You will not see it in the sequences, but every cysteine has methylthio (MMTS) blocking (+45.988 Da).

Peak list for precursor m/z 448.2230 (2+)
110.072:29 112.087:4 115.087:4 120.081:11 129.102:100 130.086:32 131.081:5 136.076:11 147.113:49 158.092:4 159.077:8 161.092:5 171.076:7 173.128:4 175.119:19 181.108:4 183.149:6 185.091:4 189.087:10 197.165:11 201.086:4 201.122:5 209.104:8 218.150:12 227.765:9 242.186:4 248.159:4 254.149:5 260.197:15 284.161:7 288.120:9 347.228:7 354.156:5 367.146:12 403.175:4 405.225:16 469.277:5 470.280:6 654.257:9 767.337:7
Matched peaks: 147.113 (y1 +K), 218.150 (y2 +A), 367.146 (y3 +C), 654.257 (y6 +SAE), 767.337 (y7 +L), 242.186 (b2 +KL), 129.102 (y1-H2O), 130.086 (y1-NH3), 201.122 (y2-NH3), 288.120 (int(SAE))
Putative peptide: KLSAECAK
Match confidence: 0.99
Not ruled out: none close
Modifications: only the fixed ones; Molecular formula: C36H66N10O12S2; Calculated mass: 894.4303 Da; Precursor mass error: +1.3 ppm; Intensity explained: 50%; Cleavages seen: 5 of 7; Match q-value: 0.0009; Source protein: Insulin-degrading enzyme (IDE, P14735); Stretches of unproven order: S3-E5

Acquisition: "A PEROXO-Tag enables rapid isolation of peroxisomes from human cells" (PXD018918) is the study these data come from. Biological source: Homo sapiens. The sample: strain: HEK293T; material: whole-cell lysate; extract: none (whole-cell digest); pool: Control-PEROXO and HA-PEROXO cells combined, high pH fractionated. Proteolysis was carried out with trypsin. Instrument = Q Exactive HF-X.